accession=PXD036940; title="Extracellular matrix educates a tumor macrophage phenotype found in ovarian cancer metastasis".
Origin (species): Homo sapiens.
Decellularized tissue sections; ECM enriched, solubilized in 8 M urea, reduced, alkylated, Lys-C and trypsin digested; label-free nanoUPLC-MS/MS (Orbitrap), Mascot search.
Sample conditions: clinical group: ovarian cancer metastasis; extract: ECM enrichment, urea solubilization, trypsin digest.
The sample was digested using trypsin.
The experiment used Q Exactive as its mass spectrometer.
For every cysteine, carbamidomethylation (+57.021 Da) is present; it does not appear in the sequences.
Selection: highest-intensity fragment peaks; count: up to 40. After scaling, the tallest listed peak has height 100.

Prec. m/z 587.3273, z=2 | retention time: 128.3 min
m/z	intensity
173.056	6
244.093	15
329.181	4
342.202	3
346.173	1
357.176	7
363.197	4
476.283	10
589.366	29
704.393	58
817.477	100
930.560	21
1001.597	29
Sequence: (+43.01)-EAILDIITSR (0.90)
Mods: carbamylation on the N-terminus
Precursor mass error: -0.0 ppm
Cleavages seen: 7 of 9
From protein: Annexin A6 (ANXA6, P08133)
Residues: 41-50
Organism: Homo sapiens
Order not shown by the fragments: T8-R10
Fragment annotation: 173.056 -> b1 | 244.093 -> b2 | 329.181 -> a3 | 342.202 -> int ILD | 346.173 -> y3-NH3 | 357.176 -> b3 | 363.197 -> y3 | 476.283 -> y4 | 589.366 -> y5 | 704.393 -> y6 | 817.477 -> y7 | 930.560 -> y8 | 1001.597 -> y9